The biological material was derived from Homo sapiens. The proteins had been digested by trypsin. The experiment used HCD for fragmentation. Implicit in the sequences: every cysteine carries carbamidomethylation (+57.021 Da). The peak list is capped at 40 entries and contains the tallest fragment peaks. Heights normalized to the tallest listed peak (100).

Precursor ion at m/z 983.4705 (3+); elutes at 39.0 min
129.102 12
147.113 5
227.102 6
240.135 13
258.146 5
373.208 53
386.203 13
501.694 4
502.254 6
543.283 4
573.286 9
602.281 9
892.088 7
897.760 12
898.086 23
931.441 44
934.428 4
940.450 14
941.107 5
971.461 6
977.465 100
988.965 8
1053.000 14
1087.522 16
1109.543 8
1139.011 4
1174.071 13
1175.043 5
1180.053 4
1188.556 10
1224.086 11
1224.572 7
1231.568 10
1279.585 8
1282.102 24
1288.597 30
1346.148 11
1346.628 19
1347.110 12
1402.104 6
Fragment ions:
  147.113 y1
  373.208 y3
  502.254 y4
  573.286 y5
  931.441 y8
  988.965 y17++
  1053.000 y18++
  1109.543 y19++
  1174.071 y20++
  1231.568 y21++
  1282.102 y22++
  1346.148 y23++
  897.760 y23+++
  940.450 y24+++
  258.146 b2
  386.203 b3
  602.281 b5
  1087.522 b9
  1188.556 b10
  1139.011 b19++
  1224.086 b21++
  1288.597 b22++
  129.102 y1-H2O
  240.135 b2-H2O
  1180.053 b20-NH3++
  1279.585 b22-H2O++
  977.465 precursor-H2O+++
  227.102 int EP
Top candidate: EKQTDEIKDTRNESTQNCVVAEPEK (99%)
Modified residues: only the fixed ones | Theoretical neutral mass: 2947.3829 Da | Precursor mass error: +2.3 ppm | Share of listed intensity explained: 82% | Organism: Homo sapiens